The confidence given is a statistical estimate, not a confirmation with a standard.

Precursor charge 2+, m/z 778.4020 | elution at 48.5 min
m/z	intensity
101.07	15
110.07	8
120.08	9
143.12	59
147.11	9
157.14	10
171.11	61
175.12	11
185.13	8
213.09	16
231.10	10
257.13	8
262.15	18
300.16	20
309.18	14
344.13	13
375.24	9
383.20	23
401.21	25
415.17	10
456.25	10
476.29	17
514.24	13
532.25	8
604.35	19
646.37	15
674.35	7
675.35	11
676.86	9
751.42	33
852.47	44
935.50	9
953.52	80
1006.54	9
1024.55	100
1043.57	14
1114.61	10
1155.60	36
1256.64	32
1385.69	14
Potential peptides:
#1 AVETMATTFQTISR, confident, 99%
Mods: none; Molecular formula: C66H110N18O23S; Monoisotopic mass: 1554.7712 Da; Error: +11.7 ppm; Intensity explained: 81%; Bonds covered: 12 of 13; From protein: Type I restriction endonuclease subunit R (KII88_04535, A0AB35FYQ0); Protein positions: 124-137; Order taken from the database: A1-V2
Assignments:
Q immonium 101.07
F immonium 120.08
a2 143.12
b2 171.11
y1 175.12
internal ET-H2O 213.09
internal ET 231.10
y2 262.15
b3 300.16
y3 375.24
b4-H2O 383.20
b4 401.21
y4 476.29
b5-H2O 514.24
b5 532.25
y5 604.35
y6 751.42
y7 852.47
y8-H2O 935.50
y8 953.52
y9-H2O 1006.54
y9 1024.55
y10 1155.60
y11 1256.64
y12 1385.69

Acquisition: Enzyme used for proteolysis: trypsin. For these measurements the instrument was Q Exactive HF-X and fragmentation was done by HCD.